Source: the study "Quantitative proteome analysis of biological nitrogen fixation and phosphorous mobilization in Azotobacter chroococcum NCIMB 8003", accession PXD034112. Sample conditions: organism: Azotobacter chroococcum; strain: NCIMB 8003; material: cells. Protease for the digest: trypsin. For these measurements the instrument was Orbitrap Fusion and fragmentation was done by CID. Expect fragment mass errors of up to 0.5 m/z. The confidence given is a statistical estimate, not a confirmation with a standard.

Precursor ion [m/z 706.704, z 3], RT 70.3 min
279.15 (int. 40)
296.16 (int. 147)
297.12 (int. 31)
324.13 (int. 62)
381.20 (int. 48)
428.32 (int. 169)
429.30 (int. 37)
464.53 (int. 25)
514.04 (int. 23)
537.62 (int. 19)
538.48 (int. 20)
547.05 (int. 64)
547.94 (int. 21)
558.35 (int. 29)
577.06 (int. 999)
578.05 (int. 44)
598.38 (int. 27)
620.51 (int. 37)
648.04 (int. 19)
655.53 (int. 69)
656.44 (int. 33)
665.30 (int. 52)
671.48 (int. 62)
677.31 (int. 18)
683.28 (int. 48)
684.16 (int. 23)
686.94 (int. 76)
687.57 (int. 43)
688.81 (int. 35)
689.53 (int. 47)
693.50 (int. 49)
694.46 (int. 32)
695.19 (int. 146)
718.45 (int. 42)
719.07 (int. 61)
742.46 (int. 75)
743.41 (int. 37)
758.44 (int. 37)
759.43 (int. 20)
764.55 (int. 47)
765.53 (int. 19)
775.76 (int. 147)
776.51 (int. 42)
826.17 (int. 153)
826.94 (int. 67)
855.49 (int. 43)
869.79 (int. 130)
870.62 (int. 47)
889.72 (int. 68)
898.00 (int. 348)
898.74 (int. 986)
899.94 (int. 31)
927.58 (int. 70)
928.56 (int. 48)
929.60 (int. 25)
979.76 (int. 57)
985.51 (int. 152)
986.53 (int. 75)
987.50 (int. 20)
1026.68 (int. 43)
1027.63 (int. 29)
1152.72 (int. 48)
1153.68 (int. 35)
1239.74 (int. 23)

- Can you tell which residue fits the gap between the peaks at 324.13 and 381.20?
  Gap: 57.07 | Match: glycine (G) | Residue mass: 57.02

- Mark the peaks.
  y6 (693.50), y7 (764.55), y8 (927.58), y9 (1026.68), y9^2 (514.04), y11 (1239.74), y11^2 (620.51), y13^2 (718.45), y14^2 (775.76), y15^2 (826.17), y16^2 (869.79), y17^2 (898.00), y18^2 (979.76), b2 (324.13), b3 (381.20), b6 (683.28), y4-NH3 (428.32), b6-H2O (665.30), a2 (296.16), y4-NH3+i (429.30), b6+i (684.16), y7+i (765.53), y8+i (928.56), y9+i (1027.63)

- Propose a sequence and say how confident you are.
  {"C[+57.0215]YGSTNPVNVVYATFKGLK": 0.99}

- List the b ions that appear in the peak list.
  b2, b3 and b6.

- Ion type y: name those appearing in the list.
  y6, y7, y8, y9, y11, y13, y14, y15, y16, y17 and y18.

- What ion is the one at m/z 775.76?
  At m/z 775.76: y14^2, corresponding to the last 14 residues (NPVNVVYATFKGLK), charge 2+.

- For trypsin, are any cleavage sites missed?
  The enzyme failed to cut after K16, giving a count of 1.